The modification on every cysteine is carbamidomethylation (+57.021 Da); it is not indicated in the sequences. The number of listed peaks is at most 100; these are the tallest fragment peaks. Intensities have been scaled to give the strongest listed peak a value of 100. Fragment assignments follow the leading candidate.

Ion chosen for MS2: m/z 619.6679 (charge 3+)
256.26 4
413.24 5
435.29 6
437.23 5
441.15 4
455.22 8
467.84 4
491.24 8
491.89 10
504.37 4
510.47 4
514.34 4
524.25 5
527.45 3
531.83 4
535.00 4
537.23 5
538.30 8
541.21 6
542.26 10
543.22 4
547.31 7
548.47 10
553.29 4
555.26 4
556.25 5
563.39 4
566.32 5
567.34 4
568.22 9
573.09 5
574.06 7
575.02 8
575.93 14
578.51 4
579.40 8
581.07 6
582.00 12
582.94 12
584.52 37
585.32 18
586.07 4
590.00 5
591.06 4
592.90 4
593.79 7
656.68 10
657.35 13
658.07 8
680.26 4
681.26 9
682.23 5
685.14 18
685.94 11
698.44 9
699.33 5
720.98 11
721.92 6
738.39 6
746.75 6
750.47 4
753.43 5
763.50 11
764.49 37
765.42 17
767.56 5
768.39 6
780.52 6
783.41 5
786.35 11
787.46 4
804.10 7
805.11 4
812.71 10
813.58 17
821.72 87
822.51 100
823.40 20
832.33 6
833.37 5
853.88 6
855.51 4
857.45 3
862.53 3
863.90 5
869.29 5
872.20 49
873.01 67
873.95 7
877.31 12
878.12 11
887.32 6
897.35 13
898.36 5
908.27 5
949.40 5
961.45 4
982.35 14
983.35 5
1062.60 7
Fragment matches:
786.35  y7
1062.60  y9 +LY
657.35  y11^2 +HI
720.98  y13^2 +AG
764.49  y14^2 +S
821.72  y15^2 +D
548.47  y15^3
872.20  y16^2 +T
582.00  y16^3
455.22  b9^2
787.46  y7+i
Ranked matches:
1. ITDSAGHILYSK(+4.03)EDATK(+4.03) (firm)
Elemental formula: C80H121[2H]8N21O29 | Calculated mass: 1855.9767 Da | Backbone bonds with an ion: 8 of 16 | From protein: Transmembrane emp24 domain-containing protein 10 (TMED10, P49755) | Residues: 76-92 | Species: Homo sapiens | Observed mass: 1855.982 Da

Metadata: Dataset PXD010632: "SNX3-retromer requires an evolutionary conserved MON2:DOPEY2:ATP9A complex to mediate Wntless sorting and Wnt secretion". Derived from Homo sapiens. Sample details: strain: RPE-1; material: cell lysate; extract: GFP nanotrap immunoprecipitation; silac channels: GFP (light), GFP-SNX3 (medium), GFP-SNX12 (heavy). Digestion was done with trypsin. Spectra were recorded on LTQ Orbitrap Velos using CID fragmentation. Low-resolution MS/MS; allow 0.5 m/z on fragment masses.